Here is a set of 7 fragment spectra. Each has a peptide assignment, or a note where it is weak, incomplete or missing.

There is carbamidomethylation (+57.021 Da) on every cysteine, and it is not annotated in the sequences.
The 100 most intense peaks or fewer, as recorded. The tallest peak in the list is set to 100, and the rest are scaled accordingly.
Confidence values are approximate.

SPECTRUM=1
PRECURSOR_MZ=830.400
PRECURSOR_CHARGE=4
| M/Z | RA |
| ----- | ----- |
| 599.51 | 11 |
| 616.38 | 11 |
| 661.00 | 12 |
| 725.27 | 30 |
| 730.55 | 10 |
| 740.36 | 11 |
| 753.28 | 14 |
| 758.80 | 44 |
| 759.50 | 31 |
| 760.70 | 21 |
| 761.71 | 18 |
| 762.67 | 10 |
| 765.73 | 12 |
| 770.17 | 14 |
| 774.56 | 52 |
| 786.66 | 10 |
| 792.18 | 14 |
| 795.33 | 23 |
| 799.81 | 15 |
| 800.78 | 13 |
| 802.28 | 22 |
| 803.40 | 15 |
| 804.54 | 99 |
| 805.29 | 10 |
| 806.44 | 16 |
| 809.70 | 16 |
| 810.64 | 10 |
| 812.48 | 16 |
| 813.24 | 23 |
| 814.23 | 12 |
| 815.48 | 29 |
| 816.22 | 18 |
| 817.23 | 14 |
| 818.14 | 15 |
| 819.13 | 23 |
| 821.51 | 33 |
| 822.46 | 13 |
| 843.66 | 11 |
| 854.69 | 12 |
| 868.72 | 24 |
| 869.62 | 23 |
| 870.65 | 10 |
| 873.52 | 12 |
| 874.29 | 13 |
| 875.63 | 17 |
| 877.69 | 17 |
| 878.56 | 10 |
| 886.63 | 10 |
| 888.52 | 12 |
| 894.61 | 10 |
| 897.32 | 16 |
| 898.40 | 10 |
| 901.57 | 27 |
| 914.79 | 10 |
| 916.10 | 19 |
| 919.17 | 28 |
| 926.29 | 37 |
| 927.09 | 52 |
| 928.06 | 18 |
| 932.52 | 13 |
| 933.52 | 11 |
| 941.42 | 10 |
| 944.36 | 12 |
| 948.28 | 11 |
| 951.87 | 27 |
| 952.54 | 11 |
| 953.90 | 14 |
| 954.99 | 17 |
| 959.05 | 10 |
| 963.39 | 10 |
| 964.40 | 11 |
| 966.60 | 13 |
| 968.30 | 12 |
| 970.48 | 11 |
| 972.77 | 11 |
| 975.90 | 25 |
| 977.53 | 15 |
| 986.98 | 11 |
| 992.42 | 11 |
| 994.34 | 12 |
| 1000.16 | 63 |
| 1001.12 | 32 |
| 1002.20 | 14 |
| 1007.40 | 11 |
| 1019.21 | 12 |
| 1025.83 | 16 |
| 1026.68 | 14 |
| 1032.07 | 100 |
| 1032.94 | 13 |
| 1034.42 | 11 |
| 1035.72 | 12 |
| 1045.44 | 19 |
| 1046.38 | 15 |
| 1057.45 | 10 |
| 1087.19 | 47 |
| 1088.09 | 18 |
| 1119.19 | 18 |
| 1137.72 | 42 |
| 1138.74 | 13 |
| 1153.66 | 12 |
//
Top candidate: no confident match
Measured neutral mass: 3317.571 Da

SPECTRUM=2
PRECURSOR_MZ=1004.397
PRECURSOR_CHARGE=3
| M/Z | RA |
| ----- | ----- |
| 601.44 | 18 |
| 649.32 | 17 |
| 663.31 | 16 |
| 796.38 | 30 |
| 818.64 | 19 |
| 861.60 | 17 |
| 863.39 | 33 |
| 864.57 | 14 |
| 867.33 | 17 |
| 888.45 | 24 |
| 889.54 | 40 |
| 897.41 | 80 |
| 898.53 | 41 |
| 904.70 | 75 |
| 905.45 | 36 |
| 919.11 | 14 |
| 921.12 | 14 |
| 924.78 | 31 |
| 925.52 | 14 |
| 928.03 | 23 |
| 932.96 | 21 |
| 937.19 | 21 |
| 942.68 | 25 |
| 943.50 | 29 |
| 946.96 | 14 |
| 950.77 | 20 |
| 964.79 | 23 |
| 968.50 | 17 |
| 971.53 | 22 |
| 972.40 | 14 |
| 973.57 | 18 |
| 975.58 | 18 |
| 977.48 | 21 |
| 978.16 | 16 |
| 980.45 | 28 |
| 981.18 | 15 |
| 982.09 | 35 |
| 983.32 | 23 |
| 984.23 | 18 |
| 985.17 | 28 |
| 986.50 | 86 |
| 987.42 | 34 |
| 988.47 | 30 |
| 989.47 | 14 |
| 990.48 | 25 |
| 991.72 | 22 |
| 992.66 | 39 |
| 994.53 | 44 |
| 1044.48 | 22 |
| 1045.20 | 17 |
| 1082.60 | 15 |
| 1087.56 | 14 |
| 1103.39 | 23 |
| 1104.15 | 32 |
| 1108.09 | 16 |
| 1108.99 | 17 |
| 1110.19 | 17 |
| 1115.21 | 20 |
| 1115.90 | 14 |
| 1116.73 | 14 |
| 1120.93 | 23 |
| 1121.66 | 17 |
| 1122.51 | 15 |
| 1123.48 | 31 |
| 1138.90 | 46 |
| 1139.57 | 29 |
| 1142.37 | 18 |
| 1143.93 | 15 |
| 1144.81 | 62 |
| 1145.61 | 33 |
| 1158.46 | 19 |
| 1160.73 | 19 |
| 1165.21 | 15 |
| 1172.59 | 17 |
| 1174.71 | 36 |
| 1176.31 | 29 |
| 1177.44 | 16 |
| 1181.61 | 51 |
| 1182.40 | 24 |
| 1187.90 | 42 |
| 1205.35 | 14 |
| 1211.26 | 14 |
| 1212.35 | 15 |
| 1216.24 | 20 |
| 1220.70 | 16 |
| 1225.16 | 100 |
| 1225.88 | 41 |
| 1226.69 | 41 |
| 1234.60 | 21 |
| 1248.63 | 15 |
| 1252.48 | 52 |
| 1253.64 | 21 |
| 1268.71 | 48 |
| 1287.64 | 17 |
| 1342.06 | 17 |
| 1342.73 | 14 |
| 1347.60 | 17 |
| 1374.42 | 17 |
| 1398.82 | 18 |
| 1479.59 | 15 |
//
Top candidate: none found
Measured neutral mass: 3010.169 Da

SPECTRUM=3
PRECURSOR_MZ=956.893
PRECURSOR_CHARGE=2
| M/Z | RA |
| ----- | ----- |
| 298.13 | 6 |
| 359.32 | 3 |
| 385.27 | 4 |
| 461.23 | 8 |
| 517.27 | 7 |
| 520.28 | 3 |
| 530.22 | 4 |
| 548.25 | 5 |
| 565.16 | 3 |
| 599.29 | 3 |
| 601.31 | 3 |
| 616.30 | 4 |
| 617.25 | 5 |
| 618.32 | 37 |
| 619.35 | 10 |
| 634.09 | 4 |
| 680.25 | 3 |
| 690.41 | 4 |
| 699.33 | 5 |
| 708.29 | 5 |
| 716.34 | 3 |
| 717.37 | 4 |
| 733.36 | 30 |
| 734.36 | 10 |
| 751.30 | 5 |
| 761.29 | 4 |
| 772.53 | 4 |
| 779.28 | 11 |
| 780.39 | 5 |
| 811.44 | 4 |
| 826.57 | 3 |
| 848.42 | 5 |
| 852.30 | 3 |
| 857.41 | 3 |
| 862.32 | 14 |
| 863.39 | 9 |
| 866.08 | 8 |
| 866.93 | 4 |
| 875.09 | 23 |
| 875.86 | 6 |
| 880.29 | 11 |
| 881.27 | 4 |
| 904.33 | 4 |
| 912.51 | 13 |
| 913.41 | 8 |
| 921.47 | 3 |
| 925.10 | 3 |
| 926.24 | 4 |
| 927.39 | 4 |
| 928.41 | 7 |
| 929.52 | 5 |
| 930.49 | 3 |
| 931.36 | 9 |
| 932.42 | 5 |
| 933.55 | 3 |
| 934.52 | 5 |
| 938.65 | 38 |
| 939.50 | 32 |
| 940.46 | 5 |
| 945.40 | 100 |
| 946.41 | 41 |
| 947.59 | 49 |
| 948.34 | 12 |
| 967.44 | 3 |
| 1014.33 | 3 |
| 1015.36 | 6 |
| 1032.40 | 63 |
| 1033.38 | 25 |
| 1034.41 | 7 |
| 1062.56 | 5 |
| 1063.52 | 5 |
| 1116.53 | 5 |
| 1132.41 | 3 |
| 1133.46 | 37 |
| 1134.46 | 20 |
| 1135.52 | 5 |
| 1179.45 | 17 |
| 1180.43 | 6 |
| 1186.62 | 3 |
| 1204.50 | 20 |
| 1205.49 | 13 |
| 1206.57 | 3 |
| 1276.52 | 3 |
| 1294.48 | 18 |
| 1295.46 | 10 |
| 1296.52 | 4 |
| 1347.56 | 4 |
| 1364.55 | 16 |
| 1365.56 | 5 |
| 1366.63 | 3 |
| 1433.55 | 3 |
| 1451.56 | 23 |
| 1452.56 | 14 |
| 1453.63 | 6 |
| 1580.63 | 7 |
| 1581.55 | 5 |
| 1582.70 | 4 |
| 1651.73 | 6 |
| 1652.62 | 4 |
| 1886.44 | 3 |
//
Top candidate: unknown
Measured neutral mass: 1911.771 Da

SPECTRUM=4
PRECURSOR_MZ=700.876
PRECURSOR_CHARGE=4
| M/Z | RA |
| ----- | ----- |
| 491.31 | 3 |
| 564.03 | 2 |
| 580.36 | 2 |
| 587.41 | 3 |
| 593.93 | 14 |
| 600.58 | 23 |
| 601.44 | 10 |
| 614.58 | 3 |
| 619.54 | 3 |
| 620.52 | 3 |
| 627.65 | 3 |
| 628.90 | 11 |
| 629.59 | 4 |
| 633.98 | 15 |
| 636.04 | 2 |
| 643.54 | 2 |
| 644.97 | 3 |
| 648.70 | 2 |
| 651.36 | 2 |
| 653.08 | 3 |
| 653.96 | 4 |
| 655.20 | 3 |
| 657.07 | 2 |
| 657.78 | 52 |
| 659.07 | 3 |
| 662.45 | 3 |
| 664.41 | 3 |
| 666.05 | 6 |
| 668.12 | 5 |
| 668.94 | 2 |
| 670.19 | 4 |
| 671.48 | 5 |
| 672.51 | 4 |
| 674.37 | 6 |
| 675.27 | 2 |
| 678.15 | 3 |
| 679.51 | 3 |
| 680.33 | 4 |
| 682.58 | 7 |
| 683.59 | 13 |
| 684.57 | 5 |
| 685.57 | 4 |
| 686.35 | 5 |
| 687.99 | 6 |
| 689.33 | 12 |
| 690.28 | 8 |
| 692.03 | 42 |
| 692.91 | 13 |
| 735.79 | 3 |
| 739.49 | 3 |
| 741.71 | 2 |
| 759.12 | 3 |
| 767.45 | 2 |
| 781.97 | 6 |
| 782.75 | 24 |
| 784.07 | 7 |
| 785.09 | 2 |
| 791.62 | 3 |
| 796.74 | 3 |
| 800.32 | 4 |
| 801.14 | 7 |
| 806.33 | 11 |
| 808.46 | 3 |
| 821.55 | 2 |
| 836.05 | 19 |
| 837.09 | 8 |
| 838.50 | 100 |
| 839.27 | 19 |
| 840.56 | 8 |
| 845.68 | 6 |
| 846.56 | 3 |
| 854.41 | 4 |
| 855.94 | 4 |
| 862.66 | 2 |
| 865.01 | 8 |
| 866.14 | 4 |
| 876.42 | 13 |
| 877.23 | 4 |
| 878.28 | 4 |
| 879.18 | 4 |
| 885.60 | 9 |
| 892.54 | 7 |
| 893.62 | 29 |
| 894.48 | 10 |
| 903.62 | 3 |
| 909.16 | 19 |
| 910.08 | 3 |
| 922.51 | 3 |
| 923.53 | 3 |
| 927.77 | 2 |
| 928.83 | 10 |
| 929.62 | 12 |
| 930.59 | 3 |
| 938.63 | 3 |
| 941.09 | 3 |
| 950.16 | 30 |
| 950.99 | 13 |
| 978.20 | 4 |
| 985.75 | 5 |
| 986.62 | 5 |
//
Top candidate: unassigned
Measured neutral mass: 2799.475 Da

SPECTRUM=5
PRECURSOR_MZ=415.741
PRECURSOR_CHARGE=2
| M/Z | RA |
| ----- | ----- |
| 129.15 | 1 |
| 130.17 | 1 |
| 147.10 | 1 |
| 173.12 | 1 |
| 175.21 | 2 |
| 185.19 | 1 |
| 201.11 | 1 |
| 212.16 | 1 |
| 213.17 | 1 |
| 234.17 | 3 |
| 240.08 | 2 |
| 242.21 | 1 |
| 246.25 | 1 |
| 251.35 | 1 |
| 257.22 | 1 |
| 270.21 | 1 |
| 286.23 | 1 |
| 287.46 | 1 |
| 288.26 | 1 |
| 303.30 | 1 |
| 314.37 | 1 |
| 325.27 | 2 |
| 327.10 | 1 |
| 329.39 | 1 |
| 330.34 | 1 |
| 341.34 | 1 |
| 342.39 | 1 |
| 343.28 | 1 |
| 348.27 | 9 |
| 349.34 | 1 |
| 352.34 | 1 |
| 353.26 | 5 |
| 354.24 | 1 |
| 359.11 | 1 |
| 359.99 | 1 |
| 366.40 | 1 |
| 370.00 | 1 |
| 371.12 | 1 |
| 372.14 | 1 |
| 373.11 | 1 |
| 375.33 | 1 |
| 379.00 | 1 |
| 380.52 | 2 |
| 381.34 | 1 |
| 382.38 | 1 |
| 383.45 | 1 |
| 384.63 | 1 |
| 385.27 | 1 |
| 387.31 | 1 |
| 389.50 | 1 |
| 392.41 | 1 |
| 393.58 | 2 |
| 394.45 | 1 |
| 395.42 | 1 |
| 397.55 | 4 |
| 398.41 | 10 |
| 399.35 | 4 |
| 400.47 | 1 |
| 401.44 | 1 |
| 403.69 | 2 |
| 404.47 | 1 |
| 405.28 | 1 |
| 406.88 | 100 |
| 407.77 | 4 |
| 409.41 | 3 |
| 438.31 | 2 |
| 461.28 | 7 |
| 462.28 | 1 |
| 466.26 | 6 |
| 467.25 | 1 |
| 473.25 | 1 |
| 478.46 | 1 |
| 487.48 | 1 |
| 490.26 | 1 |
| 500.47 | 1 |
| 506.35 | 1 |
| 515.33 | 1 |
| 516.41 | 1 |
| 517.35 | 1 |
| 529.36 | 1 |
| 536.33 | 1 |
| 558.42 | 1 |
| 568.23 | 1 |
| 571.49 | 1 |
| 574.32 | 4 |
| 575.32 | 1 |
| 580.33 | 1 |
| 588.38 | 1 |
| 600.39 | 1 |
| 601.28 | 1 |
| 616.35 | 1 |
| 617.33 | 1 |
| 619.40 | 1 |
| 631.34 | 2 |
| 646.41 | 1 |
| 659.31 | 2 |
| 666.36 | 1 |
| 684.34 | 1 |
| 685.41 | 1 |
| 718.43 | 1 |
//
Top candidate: QQIINSK
Estimated confidence: high, 90%
Molecular formula: C35H63N11O12
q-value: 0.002
Measured neutral mass: 829.467 Da
Labelled peaks: y2 234.17, b2-NH3 240.08, y3 348.27, b3-NH3 353.26, b3-NH3+i 354.24, precursor-H2O(2+) 406.88, y4 461.28, y4+i 462.28, b4-NH3 466.26, b4-NH3+i 467.25, y5 574.32, y5+i 575.32

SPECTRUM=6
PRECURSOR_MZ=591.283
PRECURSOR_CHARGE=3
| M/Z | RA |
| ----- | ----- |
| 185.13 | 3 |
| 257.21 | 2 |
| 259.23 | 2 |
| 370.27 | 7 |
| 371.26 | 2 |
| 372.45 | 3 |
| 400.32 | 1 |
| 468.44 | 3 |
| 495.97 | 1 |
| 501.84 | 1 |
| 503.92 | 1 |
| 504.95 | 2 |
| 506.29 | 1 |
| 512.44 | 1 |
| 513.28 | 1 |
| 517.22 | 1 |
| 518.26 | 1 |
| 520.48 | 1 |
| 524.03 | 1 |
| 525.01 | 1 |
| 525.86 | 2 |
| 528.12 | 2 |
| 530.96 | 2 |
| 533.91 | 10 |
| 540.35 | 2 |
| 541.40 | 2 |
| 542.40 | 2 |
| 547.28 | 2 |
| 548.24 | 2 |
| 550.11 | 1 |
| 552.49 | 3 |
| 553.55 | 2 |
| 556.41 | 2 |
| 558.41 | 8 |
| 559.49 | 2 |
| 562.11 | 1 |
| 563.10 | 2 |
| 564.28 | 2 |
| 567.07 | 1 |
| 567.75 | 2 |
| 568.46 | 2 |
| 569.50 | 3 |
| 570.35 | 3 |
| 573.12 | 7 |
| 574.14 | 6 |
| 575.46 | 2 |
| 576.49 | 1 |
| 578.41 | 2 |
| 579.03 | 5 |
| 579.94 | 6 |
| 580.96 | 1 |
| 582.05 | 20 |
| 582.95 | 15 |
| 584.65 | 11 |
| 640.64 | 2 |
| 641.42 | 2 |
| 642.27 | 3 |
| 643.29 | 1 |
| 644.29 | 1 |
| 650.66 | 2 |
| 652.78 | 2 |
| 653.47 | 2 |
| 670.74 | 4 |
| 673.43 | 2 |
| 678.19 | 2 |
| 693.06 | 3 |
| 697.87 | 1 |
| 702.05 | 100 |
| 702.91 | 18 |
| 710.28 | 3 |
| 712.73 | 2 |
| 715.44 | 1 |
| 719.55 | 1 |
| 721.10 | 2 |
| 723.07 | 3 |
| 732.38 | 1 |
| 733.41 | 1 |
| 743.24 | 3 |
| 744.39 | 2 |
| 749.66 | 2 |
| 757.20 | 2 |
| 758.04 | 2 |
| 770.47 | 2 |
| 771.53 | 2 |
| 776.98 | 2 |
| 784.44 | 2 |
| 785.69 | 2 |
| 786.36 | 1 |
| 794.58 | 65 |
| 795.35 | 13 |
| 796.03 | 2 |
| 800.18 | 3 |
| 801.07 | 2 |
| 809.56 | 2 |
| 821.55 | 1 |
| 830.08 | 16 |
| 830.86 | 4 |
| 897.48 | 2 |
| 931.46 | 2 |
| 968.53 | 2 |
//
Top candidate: not identified
Measured neutral mass: 1770.827 Da

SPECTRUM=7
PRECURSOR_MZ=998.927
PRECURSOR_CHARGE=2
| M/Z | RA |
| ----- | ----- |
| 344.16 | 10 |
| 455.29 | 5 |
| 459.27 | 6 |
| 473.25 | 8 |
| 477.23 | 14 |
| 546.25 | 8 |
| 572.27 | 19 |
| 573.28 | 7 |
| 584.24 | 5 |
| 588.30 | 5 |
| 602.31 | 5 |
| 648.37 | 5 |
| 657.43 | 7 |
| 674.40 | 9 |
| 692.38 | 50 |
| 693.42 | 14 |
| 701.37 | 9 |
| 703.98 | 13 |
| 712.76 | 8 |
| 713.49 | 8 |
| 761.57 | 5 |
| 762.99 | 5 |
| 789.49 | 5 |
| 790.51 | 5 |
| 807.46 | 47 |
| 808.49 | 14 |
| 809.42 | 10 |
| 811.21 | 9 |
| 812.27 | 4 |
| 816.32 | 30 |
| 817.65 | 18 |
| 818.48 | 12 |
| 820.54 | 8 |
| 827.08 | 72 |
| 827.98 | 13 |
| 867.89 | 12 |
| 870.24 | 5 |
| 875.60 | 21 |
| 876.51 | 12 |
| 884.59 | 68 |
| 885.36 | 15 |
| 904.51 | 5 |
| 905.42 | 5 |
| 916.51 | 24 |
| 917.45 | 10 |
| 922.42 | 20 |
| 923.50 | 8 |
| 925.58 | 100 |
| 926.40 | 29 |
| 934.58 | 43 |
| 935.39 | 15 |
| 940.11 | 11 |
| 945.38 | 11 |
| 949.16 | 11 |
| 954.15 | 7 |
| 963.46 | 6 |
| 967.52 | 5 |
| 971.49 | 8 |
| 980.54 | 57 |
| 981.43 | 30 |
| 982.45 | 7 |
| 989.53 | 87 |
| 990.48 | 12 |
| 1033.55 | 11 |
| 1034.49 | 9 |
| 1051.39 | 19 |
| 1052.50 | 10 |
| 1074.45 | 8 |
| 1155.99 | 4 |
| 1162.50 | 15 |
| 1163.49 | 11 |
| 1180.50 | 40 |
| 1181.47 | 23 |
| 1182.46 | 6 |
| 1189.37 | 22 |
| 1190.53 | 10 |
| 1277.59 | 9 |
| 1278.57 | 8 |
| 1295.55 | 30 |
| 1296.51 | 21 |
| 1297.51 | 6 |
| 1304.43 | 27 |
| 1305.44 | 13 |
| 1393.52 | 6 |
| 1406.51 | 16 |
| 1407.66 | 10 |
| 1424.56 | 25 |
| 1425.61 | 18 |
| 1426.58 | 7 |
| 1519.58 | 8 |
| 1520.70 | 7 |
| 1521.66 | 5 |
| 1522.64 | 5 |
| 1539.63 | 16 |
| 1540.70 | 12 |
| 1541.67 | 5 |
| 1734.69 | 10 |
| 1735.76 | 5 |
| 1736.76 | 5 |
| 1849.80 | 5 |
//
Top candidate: not identified
Measured neutral mass: 1995.839 Da

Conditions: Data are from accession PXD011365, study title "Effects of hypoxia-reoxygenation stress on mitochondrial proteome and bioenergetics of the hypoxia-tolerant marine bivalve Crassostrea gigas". organism=Magallana gigas. The digesting enzyme was trypsin. The fragment scans are low resolution (about ±0.5 m/z).